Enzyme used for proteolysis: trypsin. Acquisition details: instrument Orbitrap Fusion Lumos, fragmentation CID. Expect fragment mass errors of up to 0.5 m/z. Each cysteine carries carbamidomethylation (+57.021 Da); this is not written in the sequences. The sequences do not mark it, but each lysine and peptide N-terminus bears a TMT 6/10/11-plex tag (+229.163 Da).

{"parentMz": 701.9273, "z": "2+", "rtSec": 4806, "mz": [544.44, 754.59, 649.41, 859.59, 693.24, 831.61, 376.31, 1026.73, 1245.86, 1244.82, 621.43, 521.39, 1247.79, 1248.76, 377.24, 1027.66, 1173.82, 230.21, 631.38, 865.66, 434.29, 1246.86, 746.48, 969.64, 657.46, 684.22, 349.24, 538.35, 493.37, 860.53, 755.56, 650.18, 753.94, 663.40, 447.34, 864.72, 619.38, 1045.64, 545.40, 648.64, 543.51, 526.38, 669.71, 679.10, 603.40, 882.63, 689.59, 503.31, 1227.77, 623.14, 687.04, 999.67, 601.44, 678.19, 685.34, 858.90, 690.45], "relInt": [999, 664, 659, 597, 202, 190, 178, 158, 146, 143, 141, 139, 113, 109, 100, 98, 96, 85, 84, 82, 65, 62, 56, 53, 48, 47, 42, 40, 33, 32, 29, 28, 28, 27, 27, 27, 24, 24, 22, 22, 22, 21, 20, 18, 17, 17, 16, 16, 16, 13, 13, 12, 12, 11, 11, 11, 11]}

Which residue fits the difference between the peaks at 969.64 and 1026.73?
The two peaks differ by 57.09; this matches glycine (G), residue mass 57.02.

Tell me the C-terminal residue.
K, lysine.

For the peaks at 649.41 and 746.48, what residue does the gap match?
gap=97.07; residue=proline (P); residue mass=97.05

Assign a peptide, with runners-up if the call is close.
FGSQPIPAK
Posterior probability: 99%

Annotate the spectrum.
| m/z | ion |
|---|---|
| 376.31 | y1 |
| 447.34 | y2 |
| 544.44 | y3 |
| 657.46 | y4 |
| 754.59 | y5 |
| 969.64 | y7 |
| 1026.73 | y8 |
| 434.29 | b2 |
| 521.39 | b3 |
| 649.41 | b4 |
| 746.48 | b5 |
| 859.59 | b6 |
| 1027.66 | b8 |
| 526.38 | y3-H2O |
| 865.66 | y6-NH3 |
| 503.31 | b3-H2O |
| 631.38 | b4-H2O |
| 349.24 | a1 |
| 493.37 | a3 |
| 621.43 | a4 |
| 831.61 | a6 |
| 693.24 | p-H2O^2 |
| 545.40 | y3+i |
| 755.56 | y5+i |
| 860.53 | b6+i |